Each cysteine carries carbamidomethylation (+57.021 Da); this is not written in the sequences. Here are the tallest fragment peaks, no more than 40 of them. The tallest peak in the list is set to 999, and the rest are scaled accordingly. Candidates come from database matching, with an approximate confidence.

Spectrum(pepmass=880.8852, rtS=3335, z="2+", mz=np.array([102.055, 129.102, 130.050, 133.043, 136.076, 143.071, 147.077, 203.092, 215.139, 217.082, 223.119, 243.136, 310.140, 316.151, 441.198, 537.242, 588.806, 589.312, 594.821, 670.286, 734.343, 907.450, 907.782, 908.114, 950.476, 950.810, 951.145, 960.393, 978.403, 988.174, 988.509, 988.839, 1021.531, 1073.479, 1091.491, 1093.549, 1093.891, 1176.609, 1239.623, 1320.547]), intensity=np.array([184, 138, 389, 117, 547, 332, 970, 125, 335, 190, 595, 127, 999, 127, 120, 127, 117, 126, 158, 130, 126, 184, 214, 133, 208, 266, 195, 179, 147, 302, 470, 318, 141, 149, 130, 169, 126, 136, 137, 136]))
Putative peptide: IVEQCCTSICSLYQ (confidence 90%)
Modified residues: only the fixed ones
Chemical formula: C72H117N19O26S3
Theoretical neutral mass: 1759.7579 Da
Error: -1.2 ppm
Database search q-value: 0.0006
From protein: Insulin (INS, P01308)
Neutral mass: 1759.756 Da
Residues the ladder does not order: I1-S8, C10-L12
Peak identities: 102.055 = imm. E | 130.050 = y1-NH3+ | 133.043 = imm. C(cam) | 136.076 = imm. Y | 147.077 = y1+ | 310.140 = y2+ | 670.286 = y5+ | 960.393 = b8-H2O+ | 978.403 = b8+ | 1073.479 = b9-H2O+ | 1091.491 = b9+ | 1320.547 = b11-H2O+

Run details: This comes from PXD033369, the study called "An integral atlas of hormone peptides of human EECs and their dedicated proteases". Sample species: Homo sapiens. Human ileum-derived organoids with doxycycline-inducible NEUROG3 were differentiated into enteroendocrine cells to study prohormone processing. CRISPR-Cas9 knockouts of hormone-processing proteases (PCSK1, PCSK2, PCSK1/PCSK2, CPE, CPB1 and others) were compared with parental and wild-type sibling clones by peptidomics of intracellular lysates and stimulated secretomes, in technical triplicates. Lysates: urea lysis, methanol/chloroform peptide extraction; supernatants acidified. Reduction/alkylation, Oasis HLB SPE. Nano-LC C18 (Poroshell 50 cm), 95 min gradient, Orbitrap Exploris 480 DDA, stepped HCD. Conditions of this sample: genotype: CPE knockout. The peptides went into the measurement without being digested by a protease. Mass spectrometer: Orbitrap Exploris 480.